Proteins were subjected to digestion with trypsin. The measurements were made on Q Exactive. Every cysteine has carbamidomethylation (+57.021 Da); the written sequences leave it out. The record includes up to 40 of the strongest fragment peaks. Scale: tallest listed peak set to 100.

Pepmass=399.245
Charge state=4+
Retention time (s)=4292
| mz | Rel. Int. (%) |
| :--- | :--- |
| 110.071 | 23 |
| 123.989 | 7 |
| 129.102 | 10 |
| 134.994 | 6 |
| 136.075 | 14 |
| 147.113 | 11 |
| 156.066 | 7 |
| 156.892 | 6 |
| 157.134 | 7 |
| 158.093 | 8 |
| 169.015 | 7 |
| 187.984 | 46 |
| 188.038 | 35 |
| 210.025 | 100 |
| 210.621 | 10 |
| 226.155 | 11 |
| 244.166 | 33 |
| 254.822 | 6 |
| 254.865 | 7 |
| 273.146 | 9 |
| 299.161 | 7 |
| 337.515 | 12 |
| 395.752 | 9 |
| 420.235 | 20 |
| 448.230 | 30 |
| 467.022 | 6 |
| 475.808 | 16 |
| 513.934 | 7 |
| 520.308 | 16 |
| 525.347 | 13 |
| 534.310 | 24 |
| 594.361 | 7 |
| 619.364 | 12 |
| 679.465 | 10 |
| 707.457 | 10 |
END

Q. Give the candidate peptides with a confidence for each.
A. YRGAPVARPVVALPK
Confidence: 99%

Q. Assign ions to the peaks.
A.
y1: 147.113
y2: 244.166
y9++: 475.808
y10++: 525.347
b4: 448.230
b5++: 273.146
b10++: 534.310
b12++: 619.364
y1-H2O: 129.102
y2-H2O: 226.155
a4: 420.235
imm(Y): 136.075